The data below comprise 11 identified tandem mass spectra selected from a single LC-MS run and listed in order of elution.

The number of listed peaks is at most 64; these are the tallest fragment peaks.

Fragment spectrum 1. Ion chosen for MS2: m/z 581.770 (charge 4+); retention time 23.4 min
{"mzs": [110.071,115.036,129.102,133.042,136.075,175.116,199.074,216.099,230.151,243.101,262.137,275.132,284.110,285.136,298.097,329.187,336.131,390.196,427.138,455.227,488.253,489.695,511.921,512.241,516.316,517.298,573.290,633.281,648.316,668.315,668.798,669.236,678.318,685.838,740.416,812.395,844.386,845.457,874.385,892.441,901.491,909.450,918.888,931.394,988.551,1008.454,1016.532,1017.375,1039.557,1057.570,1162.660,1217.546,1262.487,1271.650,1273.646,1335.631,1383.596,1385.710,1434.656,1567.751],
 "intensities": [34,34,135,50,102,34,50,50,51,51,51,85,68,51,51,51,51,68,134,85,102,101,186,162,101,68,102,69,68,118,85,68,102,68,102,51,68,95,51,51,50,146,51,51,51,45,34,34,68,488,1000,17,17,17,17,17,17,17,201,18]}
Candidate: YKPVC(cam)NQVEC(cam)HPYLNQM(ox)K
Confidence: 0.90
Molecular formula: C100H154N28O30S3
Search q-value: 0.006
Measured neutral mass: 2323.051 Da
Peaks accounted for: 1434.656 y11; 909.450 y7; 129.102 y1-H2O; 136.075 immonium Y; 455.227 y7^2+; 648.316 b5; 230.151 y2-CH4SO; 812.395 y6; 918.888 y14^2+; 133.042 immonium C(cam); 1008.454 y16-NH3^2+; 110.071 immonium H

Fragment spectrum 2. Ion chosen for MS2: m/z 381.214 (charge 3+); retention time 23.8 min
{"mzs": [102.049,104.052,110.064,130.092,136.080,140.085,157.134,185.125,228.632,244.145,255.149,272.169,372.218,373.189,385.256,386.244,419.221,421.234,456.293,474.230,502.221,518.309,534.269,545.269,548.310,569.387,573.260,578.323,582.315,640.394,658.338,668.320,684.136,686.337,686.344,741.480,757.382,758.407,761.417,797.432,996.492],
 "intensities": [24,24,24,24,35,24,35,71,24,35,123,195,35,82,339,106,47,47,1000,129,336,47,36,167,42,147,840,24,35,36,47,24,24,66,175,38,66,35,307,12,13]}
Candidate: RSEEALALPR
Confidence: 0.99
Molecular formula: C48H84N16O16
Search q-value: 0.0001
Measured neutral mass: 1140.620 Da
Peaks accounted for: 456.293 y4; 573.260 b5; 385.256 y3; 502.221 b4; 272.169 y2; 686.344 b6; 545.269 a5; 569.387 y5; 474.230 a4; 255.149 y2-NH3; 373.189 b3; 757.382 b7

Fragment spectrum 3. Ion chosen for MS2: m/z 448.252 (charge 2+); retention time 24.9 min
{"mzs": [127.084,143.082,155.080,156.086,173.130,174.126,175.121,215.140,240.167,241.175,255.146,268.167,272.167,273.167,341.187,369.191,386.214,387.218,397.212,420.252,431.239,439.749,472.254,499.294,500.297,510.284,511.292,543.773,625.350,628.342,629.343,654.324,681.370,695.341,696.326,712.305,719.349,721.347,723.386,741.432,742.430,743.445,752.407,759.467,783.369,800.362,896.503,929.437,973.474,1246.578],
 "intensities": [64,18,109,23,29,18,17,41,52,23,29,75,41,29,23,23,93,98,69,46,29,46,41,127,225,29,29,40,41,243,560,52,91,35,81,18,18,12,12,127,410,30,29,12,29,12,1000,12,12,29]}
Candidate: GPIEINPR
Confidence: 0.99
Molecular formula: C39H66N12O12
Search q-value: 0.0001
Measured neutral mass: 894.489 Da
Peaks accounted for: 628.342 y5; 499.294 y4; 741.432 y6; 155.080 b2; 386.214 y3; 268.167 b3; 397.212 b4; 240.167 a3; 439.749 prec-NH3^2+; 272.167 y2; 255.146 y2-NH3; 510.284 b5; 369.191 y3-NH3; 156.086 b2 isotope; 175.121 y1

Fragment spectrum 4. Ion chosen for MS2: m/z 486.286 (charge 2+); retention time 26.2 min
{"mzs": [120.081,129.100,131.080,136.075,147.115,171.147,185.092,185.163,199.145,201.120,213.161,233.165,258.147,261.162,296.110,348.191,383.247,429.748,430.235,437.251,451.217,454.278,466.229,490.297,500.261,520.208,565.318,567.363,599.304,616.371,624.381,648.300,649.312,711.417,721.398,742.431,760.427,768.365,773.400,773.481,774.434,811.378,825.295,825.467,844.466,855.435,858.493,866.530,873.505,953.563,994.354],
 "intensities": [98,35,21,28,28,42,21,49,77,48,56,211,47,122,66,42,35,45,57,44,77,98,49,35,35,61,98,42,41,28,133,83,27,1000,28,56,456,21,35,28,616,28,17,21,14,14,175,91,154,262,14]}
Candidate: LFSGLAHVK
Confidence: 0.99
Molecular formula: C46H74N12O11
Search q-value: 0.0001
Measured neutral mass: 970.557 Da
Peaks accounted for: 711.417 y7; 233.165 a2; 858.493 y8; 624.381 y6; 261.162 b2; 454.278 y4; 120.081 immonium F; 258.147 int. SGL; 429.748 y8^2+; 437.251 y4-NH3; 348.191 b3; 567.363 y5; 383.247 y3; 147.115 y1; 825.467 b8

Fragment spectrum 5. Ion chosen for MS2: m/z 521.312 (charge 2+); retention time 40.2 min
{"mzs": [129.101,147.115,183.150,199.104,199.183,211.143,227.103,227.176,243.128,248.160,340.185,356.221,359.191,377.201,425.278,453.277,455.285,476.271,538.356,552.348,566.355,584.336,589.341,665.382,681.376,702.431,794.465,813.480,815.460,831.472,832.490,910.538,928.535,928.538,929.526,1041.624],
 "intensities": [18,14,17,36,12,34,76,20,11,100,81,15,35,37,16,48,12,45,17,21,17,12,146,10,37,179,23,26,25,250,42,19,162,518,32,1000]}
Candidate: LPEILVETK
Confidence: 0.99
Molecular formula: C48H84N10O15
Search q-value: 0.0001
Measured neutral mass: 1040.609 Da
Peaks accounted for: 1041.624 prec; 831.472 y7; 702.431 y6; 928.535 y8; 248.160 y2; 340.185 b3; 453.277 b4; 476.271 y4; 377.201 y3; 359.191 y3-H2O; 211.143 b2; 813.480 y7-H2O; 794.465 b7; 910.538 y8-H2O; 129.101 y1-H2O; 538.356 a5; 183.150 a2; 566.355 b5; 425.278 a4; 147.115 y1; 455.285 int. EILV

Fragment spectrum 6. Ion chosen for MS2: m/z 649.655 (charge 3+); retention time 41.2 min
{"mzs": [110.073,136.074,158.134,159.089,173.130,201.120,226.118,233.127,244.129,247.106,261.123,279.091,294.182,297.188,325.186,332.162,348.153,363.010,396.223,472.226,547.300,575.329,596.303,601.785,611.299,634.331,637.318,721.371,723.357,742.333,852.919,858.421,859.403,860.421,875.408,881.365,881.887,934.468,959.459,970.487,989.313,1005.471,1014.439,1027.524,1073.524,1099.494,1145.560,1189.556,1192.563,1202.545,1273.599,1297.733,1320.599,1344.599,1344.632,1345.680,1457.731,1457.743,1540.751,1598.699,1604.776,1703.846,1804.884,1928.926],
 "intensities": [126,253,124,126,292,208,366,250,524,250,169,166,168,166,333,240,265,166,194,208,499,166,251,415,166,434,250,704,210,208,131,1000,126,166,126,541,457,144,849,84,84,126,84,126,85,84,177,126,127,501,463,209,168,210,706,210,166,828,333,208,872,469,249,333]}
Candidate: AATVM(ox)LAAGWTHSSPAGFR
Confidence: 0.99
Molecular formula: C86H131N25O25S
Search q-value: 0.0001
Measured neutral mass: 1945.943 Da
Peaks accounted for: 858.421 y8; 1604.776 y15; 959.459 y9; 1344.632 y13; 721.371 y7; 244.129 b3; 547.300 y5; 1703.846 y16; 1273.599 y12; 634.331 y6; 601.785 y11^2+; 226.118 b3-H2O; 325.186 b4-H2O; 637.318 y12^2+; 1804.884 y17; 332.162 int. M(ox)LA; 472.226 b5-H2O; 1145.560 y10; 1457.731 y14; 110.073 immonium H; 159.089 immonium W; 970.487 b10-H2O

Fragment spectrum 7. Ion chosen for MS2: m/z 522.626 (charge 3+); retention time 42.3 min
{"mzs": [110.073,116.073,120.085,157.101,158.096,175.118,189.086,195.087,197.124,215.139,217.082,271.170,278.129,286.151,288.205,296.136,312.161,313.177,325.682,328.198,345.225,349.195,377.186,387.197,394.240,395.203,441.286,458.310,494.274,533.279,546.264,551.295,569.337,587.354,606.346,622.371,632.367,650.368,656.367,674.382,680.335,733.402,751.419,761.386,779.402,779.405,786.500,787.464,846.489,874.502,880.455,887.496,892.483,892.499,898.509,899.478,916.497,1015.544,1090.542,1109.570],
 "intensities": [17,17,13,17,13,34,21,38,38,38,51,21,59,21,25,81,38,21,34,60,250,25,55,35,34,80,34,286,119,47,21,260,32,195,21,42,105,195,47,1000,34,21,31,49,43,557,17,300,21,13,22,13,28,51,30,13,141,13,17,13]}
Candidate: GHTVVGVEISEIGIR
Confidence: 0.99
Molecular formula: C68H116N20O22
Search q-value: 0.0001
Measured neutral mass: 1564.856 Da
Peaks accounted for: 674.382 y6; 779.405 b8; 787.464 y7; 458.310 y4; 551.295 b6; 345.225 y3; 587.354 y5; 650.368 b7; 916.497 y8; 494.274 b5; 296.136 b3; 395.203 b4; 328.198 y3-NH3; 278.129 b3-H2O; 377.186 b4-H2O; 217.082 int. SE; 761.386 b8-H2O; 533.279 b6-H2O; 656.367 y6-H2O; 622.371 a7; 195.087 b2; 441.286 y4-NH3; 175.118 y1; 325.682 b7^2+; 394.240 y7^2+; 569.337 y5-H2O; 898.509 y8-H2O; 892.483 b9; 288.205 y2; 189.086 int. SE-CO; 1090.542 b11-H2O; 110.073 immonium H; 899.478 y8-NH3

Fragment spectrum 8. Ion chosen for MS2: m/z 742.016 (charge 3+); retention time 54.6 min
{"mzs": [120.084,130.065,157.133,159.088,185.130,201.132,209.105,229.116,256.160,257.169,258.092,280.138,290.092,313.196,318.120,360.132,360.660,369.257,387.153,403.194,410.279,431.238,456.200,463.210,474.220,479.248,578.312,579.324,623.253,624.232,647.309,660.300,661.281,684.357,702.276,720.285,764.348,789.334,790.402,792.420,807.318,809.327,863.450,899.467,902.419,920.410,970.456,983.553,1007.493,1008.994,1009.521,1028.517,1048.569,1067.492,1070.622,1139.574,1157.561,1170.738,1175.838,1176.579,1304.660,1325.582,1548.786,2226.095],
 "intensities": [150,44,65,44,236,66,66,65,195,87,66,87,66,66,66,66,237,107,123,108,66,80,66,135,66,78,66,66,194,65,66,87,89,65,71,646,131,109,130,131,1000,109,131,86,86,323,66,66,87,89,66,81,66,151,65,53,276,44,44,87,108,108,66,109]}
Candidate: AIAISSDLQEEFISPC(cam)GAC(cam)R
Confidence: 0.90
Molecular formula: C93H150N26O33S2
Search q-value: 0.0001
Measured neutral mass: 2223.026 Da
Peaks accounted for: 807.318 y7; 720.285 y6; 920.410 y8; 1157.561 b11; 185.130 b2; 1067.492 y9; 463.210 y4; 387.153 int. QEE; 1304.660 b12; 1325.582 y11; 369.257 b4; 899.467 b9; 1028.517 b10; 258.092 int. PC(cam); 318.120 y2-NH3; 157.133 a2; 1139.574 b11-H2O

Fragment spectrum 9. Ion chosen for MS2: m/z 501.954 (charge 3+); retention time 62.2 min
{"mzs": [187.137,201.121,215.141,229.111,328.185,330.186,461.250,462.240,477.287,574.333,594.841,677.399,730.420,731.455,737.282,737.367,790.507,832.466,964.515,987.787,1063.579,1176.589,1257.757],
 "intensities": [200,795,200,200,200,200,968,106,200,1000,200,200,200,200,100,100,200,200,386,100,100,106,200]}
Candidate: DIVLVAYGVLGTQR
Confidence: 0.90
Molecular formula: C68H114N18O20
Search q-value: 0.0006
Measured neutral mass: 1502.840 Da
Peaks accounted for: 574.333 y5; 461.250 y4; 201.121 a2; 964.515 y9; 328.185 b3; 730.420 y7; 1063.579 y10

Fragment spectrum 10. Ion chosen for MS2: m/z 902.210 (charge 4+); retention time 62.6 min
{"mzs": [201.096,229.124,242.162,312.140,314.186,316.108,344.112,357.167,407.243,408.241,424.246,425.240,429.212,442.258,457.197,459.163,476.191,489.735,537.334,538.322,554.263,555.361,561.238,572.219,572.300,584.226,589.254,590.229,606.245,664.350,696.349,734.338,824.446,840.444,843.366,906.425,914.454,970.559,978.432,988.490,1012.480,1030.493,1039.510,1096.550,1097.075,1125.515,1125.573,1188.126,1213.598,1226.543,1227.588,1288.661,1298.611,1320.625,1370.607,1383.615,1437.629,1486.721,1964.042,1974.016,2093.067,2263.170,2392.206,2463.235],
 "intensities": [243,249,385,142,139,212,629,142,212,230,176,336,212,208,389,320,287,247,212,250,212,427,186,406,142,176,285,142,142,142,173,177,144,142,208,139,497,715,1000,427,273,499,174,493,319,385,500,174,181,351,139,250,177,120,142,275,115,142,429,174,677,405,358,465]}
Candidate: QLSLISGC(cam)GNLAEAVEGAVHIQEC(cam)VPENLELKK
Confidence: 0.90
Molecular formula: C154H257N43O52S2
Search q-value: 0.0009
Measured neutral mass: 3604.811 Da
Peaks accounted for: 970.559 y8; 2093.067 y18; 1125.573 b11-H2O; 1030.493 b10; 2463.235 y22; 1964.042 y17; 555.361 b5; 2263.170 y20; 2392.206 y21; 425.240 b4-NH3; 1012.480 b10-H2O; 1288.661 y23^2+; 538.322 b5-NH3; 537.334 b5-H2O; 442.258 b4; 696.349 int. PENLEL

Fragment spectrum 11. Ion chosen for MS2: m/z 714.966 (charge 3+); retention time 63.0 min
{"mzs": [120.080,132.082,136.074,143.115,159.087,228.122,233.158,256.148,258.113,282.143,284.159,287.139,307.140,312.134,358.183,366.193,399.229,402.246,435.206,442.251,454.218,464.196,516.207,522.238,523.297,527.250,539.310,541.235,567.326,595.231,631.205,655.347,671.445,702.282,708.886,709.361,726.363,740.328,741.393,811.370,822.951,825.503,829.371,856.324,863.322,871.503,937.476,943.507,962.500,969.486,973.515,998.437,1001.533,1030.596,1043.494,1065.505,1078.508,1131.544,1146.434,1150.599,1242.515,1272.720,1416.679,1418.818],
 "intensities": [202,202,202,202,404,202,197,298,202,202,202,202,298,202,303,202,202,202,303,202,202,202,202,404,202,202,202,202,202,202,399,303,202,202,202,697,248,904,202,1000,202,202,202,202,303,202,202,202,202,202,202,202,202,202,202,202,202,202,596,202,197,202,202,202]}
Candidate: MTPTDDSDPWWAAFSGAC(cam)K
Confidence: 0.90
Molecular formula: C94H131N23O31S2
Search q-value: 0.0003
Measured neutral mass: 2141.876 Da
Peaks accounted for: 811.370 y8; 740.328 y7; 1146.434 b10; 522.238 y5; 435.206 y4; 863.322 b8; 307.140 y2; 120.080 immonium F; 312.134 b3-H2O

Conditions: Peptides were generated by digestion with trypsin.